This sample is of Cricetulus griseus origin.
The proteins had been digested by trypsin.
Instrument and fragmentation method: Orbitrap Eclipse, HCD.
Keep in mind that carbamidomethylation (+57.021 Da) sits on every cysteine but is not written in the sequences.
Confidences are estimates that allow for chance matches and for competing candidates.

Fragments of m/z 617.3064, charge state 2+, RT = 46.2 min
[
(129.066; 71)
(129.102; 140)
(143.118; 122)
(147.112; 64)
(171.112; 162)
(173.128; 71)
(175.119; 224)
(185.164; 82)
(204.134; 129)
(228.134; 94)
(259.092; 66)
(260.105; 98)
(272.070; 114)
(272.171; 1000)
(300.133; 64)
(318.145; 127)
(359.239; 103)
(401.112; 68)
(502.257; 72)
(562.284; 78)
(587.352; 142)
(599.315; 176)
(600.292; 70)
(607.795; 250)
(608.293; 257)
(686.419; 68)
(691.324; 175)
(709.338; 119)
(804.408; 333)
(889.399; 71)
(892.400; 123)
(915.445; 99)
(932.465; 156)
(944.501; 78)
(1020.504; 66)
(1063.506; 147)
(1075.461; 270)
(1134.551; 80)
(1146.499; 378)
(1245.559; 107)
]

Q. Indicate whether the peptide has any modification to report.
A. No, nothing to report.

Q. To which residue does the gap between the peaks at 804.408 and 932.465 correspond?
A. Gap: 128.057 | Match: glutamine (Q) | Residue mass: 128.059

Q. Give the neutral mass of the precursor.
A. It comes to 1232.598 Da, via (m/z − 1.00728) × 2.

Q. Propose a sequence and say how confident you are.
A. VAMQLEEQASK, probability 99%

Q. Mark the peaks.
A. 804.41 y7+ | 691.32 y6+ | 171.11 b2+ | 932.47 y8+ | 1063.51 y9+ | 129.10 y1-H2O+ | 143.12 a2+ | 915.45 y8-NH3+ | 1134.55 y10+ | 562.28 y5+ | 147.11 y1+

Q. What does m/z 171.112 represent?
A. That's b2+ at m/z 171.112, in other words the first 2 residues (VA), charge 1+.

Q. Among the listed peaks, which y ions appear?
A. y1, y5, y6, y7, y8, y9 and y10.